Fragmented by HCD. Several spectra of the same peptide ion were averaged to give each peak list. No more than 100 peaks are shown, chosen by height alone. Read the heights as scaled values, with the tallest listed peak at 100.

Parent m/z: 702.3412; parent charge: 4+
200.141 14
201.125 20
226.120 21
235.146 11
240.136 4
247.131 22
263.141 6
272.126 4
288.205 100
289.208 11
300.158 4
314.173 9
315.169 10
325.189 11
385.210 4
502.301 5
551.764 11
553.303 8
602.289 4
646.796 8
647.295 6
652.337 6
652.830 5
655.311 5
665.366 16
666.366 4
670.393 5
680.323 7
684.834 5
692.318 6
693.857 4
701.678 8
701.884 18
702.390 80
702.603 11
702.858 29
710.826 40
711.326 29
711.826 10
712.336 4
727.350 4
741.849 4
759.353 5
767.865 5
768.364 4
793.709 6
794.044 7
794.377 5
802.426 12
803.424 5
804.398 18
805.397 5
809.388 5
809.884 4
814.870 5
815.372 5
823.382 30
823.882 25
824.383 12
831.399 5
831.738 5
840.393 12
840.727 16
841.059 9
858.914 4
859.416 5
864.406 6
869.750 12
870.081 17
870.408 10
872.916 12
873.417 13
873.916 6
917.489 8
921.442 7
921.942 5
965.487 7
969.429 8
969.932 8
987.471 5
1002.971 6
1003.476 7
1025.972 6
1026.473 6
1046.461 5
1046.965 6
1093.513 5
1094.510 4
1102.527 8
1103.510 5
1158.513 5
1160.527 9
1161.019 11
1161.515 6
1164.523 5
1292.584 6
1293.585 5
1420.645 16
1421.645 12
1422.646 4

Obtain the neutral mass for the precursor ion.
Mass (neutral) 2805.336 Da, computed as (m/z − 1.00728) × 4.

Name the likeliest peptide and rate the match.
AKDLAEKLSNEHDDFQYHYVDIR
Match probability: 99%

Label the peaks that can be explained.
200.141 is b2 | 288.205 is y2 | 289.208 is y2 isotope | 300.158 is int(DLA) | 314.173 is int(LAE) | 315.169 is b3 | 502.301 is y4 | 665.366 is y5 | 666.366 is y5 isotope | 793.709 is y19(3+) | 794.044 is y19(3+) isotope | 794.377 is y19(3+) 2nd isotope | 802.426 is y6 | 803.424 is y6 isotope | 831.399 is y20(3+) | 831.738 is y20(3+) isotope | 840.393 is b21(3+) | 840.727 is b21(3+) isotope | 841.059 is b21(3+) 2nd isotope | 869.750 is y21(3+) | 870.081 is y21(3+) isotope | 870.408 is y21(3+) 2nd isotope | 921.442 is b16(2+) | 921.942 is b16(2+) isotope | 965.487 is y7 | 969.429 is y15(2+) | 969.932 is y15(2+) isotope | 1002.971 is b17(2+) | 1003.476 is b17(2+) isotope | 1025.972 is y16(2+) | 1026.473 is y16(2+) isotope